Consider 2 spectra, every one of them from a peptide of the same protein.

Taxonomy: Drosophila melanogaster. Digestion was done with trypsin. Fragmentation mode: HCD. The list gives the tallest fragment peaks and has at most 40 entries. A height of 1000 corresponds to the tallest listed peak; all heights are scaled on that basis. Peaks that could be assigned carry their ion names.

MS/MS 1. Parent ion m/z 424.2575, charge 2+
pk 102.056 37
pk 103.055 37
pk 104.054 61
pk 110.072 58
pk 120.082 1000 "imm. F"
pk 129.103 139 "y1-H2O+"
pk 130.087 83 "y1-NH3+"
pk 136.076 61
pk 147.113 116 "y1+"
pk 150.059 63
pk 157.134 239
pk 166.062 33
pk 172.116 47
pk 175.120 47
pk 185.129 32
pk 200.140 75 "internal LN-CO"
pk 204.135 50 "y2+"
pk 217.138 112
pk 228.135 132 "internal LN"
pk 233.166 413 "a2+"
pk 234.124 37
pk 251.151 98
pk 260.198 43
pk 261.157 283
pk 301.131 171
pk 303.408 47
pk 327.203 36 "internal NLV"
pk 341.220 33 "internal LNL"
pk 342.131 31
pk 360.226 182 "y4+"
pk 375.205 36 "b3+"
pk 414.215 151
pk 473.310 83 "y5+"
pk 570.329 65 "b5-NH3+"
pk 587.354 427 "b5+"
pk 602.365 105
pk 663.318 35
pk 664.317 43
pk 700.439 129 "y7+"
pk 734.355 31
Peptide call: FLNLVGGK [high]

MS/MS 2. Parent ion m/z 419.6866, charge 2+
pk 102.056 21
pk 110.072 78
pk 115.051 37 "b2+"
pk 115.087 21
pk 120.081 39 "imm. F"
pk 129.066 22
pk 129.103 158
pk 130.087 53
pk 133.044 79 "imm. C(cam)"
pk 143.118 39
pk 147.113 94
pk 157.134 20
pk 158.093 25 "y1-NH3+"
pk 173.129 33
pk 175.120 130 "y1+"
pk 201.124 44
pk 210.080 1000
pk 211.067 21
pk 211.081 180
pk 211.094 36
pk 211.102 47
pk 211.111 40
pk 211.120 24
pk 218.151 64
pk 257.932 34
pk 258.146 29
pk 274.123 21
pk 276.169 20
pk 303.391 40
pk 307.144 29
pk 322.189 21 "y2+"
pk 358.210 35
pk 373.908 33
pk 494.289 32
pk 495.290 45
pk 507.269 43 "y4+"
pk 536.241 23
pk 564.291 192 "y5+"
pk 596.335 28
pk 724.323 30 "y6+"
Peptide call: GGC[+57.0215]GGQFR [high]

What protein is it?
rRNA methyltransferase 3, mitochondrial (CG14100, Q9VW14).

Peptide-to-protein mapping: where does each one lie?
GGCGGQFR (281-288), FLNLVGGK (360-367).

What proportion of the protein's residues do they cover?
4% coverage, from 16 of 407 residues.